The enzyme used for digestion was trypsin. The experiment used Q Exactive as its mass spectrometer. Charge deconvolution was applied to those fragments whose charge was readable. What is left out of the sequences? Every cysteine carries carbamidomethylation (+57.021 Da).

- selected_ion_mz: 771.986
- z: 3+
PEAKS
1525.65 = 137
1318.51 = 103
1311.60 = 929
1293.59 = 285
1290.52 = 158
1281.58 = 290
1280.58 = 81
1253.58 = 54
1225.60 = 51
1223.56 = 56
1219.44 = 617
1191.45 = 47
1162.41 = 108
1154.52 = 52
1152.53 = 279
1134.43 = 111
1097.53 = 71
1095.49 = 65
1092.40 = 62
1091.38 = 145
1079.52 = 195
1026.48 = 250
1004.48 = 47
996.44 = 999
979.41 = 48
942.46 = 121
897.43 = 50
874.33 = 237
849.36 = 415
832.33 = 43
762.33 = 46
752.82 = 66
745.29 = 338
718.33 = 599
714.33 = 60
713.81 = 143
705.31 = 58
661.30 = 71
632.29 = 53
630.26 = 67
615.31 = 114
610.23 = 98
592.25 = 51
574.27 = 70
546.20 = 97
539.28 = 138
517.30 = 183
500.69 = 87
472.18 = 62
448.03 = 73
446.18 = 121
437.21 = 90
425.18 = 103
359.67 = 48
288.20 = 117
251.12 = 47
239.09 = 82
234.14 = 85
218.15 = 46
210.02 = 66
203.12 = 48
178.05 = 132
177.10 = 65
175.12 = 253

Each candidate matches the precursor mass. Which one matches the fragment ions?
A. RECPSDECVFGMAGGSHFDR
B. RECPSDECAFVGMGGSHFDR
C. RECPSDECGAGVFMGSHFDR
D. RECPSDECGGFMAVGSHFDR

Option C.

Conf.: firm, 99%
Interpreted peaks: 996.44 y8 | 1219.44 b11 | 718.33 y6 | 849.36 y7 | 745.29 b6 | 1152.53 y10 | 175.12 y1 | 874.33 b7 | 1290.52 a12 | 1091.38 b9 | 446.18 b3 | 1134.43 a10 | 1162.41 b10 | 1318.51 b12 | 425.18 y7 2+ | 610.23 b11 2+ | 546.20 b9 2+ | 437.21 y3 | 1280.58 y12 | 661.30 y5 | 574.27 y4 | 630.26 b5 | 1095.49 y9 | 1223.56 y11 | 359.67 y6 2+ | 979.41 y8-NH3 | 1191.45 a11 | 832.33 y7-NH3